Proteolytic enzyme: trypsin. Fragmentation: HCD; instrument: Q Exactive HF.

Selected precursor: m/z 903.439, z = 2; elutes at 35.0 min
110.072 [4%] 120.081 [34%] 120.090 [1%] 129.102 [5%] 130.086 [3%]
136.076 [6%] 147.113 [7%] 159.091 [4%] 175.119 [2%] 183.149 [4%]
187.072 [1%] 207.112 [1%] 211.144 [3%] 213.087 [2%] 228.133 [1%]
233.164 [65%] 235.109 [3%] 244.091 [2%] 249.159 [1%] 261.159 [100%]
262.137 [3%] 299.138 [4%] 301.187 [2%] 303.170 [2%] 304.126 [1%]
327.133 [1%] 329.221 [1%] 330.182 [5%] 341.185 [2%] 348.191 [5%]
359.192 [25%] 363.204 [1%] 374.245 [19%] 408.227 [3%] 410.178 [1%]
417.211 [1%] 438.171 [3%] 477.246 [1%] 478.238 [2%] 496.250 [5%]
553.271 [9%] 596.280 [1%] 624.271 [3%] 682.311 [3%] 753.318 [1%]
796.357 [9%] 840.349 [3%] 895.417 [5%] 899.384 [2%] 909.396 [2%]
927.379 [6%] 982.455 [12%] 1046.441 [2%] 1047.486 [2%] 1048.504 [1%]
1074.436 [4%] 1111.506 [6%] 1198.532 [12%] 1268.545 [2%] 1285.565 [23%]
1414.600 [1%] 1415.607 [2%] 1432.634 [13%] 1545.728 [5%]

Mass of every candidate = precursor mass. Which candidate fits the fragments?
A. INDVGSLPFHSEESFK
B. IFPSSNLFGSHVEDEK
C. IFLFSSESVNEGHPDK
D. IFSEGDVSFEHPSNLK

C fits best. Number of matched b and y ions: 2 for A, 4 for B, 16 for C and 8 for D.

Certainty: near certain, 99%
Explained peaks:
  110.072 Imm-H
  120.081 Imm-F
  129.102 y1-H2O+
  130.086 y1-NH3+
  147.113 y1+
  187.072 int. EG
  207.112 int. FS-CO
  213.087 int. PD
  233.164 a2+
  235.109 int. FS
  244.091 int. NE
  261.159 b2+
  262.137 y2+
  330.182 int. LFS-H2O
  341.185 y3-H2O+
  348.191 int. LFS
  359.192 y3+
  374.245 b3+
  408.227 int. FLF
  438.171 int. NEGH
  478.238 y4-H2O+
  496.250 y4+
  553.271 y5+
  682.311 y6+
  796.357 y7+
  895.417 y8+
  982.455 y9+
  1111.506 y10+
  1198.532 y11+
  1268.545 y12-NH3+
  1285.565 y12+
  1415.607 y13-NH3+
  1432.634 y13+
  1545.728 y14+